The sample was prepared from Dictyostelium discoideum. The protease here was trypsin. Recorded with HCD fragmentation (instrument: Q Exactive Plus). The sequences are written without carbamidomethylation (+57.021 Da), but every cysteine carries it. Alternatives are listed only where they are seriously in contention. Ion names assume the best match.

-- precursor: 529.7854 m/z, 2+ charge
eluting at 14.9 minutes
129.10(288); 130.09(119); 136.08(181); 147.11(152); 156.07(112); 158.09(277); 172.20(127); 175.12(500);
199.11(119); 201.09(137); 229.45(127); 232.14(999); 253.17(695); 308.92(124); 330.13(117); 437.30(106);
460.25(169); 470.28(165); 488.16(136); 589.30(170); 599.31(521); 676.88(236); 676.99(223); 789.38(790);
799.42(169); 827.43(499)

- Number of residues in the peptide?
  9 residues.

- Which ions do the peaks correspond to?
  232.14 y2+, 789.38 y7+, 253.17 b2-NH3+, 599.31 b5+, 175.12 y1+, 827.43 b7+, 158.09 y1-NH3+, 589.30 y5+, 460.25 y4+, 470.28 b4+, 201.09 internal AE, 330.13 internal AEE

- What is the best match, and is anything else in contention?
  LRAEEVEGR - probable

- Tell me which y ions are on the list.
  y1, y2, y4, y5 and y7.

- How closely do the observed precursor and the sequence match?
  Error +4.4 ppm vs. calculated m/z 529.7831.